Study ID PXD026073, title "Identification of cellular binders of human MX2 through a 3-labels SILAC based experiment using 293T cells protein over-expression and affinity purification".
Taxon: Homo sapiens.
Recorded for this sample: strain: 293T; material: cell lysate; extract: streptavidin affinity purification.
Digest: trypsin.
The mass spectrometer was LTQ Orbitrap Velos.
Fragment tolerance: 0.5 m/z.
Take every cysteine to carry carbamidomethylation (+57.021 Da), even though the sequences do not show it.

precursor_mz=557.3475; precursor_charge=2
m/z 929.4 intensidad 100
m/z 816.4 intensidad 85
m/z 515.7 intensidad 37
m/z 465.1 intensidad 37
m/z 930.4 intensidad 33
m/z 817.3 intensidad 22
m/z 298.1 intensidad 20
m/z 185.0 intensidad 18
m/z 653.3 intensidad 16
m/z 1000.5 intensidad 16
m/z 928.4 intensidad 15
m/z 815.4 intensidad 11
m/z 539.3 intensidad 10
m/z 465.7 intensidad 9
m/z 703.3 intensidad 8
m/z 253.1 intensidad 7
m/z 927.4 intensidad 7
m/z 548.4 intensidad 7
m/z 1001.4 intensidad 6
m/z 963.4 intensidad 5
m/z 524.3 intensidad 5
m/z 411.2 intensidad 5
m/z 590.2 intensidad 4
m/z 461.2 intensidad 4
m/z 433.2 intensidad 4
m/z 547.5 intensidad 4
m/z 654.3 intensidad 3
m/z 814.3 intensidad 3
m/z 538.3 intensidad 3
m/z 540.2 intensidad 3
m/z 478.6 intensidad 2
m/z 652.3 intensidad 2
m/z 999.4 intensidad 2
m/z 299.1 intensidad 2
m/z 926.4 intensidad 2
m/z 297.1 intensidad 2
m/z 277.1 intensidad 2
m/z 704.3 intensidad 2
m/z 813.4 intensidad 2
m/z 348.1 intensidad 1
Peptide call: IAIYELLFK(+4) (99%)
Modifications: a SILAC label on K9 | Elemental formula: C56H84[2H]4N10O13 | Calculated mass: 1112.6783 Da | Matched intensity: 76% | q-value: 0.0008 | Organism: Homo sapiens | Observed mass: 1112.680 Da
Matched peaks:
m/z 929.4 intensidad 100 y7
m/z 816.4 intensidad 85 y6
m/z 515.7 intensidad 37 n/a
m/z 465.1 intensidad 37 y7^2
m/z 930.4 intensidad 33 y7+i
m/z 817.3 intensidad 22 y6+i
m/z 298.1 intensidad 20 y2 or b3
m/z 185.0 intensidad 18 b2
m/z 653.3 intensidad 16 y5
m/z 1000.5 intensidad 16 y8
m/z 928.4 intensidad 15 n/a
m/z 815.4 intensidad 11 n/a
m/z 539.3 intensidad 10 n/a
m/z 465.7 intensidad 9 n/a
m/z 703.3 intensidad 8 b6
m/z 253.1 intensidad 7 n/a
m/z 927.4 intensidad 7 n/a
m/z 548.4 intensidad 7 precursor-18^2
m/z 1001.4 intensidad 6 y8+i
m/z 963.4 intensidad 5 b8
m/z 524.3 intensidad 5 y4
m/z 411.2 intensidad 5 y3
m/z 590.2 intensidad 4 b5
m/z 461.2 intensidad 4 b4
m/z 433.2 intensidad 4 a4
m/z 547.5 intensidad 4 n/a
m/z 654.3 intensidad 3 y5+i
m/z 814.3 intensidad 3 n/a
m/z 538.3 intensidad 3 n/a
m/z 540.2 intensidad 3 n/a
m/z 478.6 intensidad 2 n/a
m/z 652.3 intensidad 2 n/a
m/z 999.4 intensidad 2 n/a
m/z 299.1 intensidad 2 n/a
m/z 926.4 intensidad 2 n/a
m/z 297.1 intensidad 2 n/a
m/z 277.1 intensidad 2 n/a
m/z 704.3 intensidad 2 b6+i
m/z 813.4 intensidad 2 n/a
m/z 348.1 intensidad 1 n/a